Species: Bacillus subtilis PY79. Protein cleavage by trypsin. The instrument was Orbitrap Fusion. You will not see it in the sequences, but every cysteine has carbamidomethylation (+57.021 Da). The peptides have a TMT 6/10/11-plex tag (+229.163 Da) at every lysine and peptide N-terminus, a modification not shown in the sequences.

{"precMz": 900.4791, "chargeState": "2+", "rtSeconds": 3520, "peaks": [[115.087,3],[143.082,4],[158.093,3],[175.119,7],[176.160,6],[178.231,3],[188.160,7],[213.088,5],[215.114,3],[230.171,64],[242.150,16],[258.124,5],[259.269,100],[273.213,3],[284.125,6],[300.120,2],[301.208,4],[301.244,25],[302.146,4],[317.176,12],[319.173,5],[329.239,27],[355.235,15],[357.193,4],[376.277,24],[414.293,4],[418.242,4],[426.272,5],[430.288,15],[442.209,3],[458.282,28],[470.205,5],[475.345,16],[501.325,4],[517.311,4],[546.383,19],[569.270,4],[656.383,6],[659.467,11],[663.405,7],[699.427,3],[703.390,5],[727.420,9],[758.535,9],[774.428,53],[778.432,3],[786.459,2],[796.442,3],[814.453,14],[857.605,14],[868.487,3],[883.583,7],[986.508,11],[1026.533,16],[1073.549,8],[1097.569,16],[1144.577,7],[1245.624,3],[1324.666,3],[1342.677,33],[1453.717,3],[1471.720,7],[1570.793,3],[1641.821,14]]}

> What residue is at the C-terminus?
Arginine, R.

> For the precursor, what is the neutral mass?
It comes to 1798.944 Da, via (m/z − 1.00728) × 2.

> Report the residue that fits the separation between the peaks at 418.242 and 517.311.
The interval measures 99.069 and matches valine (V), residue mass 99.068.

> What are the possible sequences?
VEPTASPDAWVVSGR
Confidence in the match: almost certain, 99%

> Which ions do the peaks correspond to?
- whole tag, 230.171
- y7, 774.428
- y13, 1342.677
- b2, 458.282
- b1, 329.239
- a1, 301.244
- b9, 1097.569
- b8, 1026.533
- a2, 430.288
- b6, 814.453
- y9, 986.508
- b5, 727.420
- y10, 1073.549
- y14, 1471.720
- y1, 175.119
- y11, 1144.577
- int(PDA), 284.125
- b4, 656.383
- int(AW), 258.124
- int(PD), 213.088
- int(PDAW), 470.205
- y3, 319.173
- y6, 703.390
- int(PDAWV), 569.270
- int(AWV), 357.193
- y4, 418.242
- y5, 517.311
- y3-NH3, 302.146
- a5, 699.427
- y13-H2O, 1324.666
- y12, 1245.624
- y1-NH3, 158.093
- y14-H2O, 1453.717
- b6-H2O, 796.442
- y2-NH3, 215.114
- a6, 786.459
- int(SPD), 300.120

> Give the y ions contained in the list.
y1, y3, y4, y5, y6, y7, y9, y10, y11, y12, y13 and y14.

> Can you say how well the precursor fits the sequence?
We calculate m/z 900.4781, so the error is +1.1 ppm.

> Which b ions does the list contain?
b1, b2, b4, b5, b6, b8 and b9.